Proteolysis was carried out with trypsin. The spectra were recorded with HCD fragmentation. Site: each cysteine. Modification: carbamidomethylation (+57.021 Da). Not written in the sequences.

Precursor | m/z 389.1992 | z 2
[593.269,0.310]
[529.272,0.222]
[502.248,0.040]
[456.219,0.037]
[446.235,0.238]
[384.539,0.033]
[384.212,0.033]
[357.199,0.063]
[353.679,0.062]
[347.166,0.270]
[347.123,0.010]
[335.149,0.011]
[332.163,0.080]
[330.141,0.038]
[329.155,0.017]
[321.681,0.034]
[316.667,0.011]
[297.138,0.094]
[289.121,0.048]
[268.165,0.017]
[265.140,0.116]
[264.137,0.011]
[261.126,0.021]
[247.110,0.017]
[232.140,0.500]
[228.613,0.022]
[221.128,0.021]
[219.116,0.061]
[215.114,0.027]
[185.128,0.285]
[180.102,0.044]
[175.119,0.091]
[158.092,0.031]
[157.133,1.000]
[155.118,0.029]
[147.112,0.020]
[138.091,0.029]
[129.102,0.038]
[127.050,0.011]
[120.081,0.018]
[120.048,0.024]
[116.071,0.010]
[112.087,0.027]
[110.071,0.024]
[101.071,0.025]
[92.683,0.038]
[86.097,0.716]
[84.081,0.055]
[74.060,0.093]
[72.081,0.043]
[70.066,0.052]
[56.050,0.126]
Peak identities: y1+ +R (175.119), y2+ +G (232.140), y3+ +N(+0.98) (347.166), y4+ +V (446.235), y5+ +M(+15.99) (593.269), y5++ (297.138), y6++ +I (353.679), b2+ +AI (185.128), b3+ +M(+15.99) (332.163), y1-NH3+ (158.092), y2-NH3+ (215.114), y3-H2O+ (329.155), y3-NH3+ (330.141), y5-CH4SO+ (529.272), y5-CH4SO++ (265.140), y6-CH4SO++ (321.681), b3-CH4SO+ (268.165), a2+ (157.133), precursor-CH4SO++ (357.199), M(+15.99)V-CO internal (219.116), M(+15.99)V internal (247.110), IM(+15.99) internal (261.126), imm(V) (72.081), imm(L/I) (86.097), imm(R-NH3) (112.087)
ID: AIM(+15.99)VN(+0.98)GR
Conf.: 99%
Mods: oxidation on M3 and deamidation on N5; Calculated mass: 776.3851 Da; Intensity explained: 83%; Cleavages seen: 6 of 6; Order taken from the database: none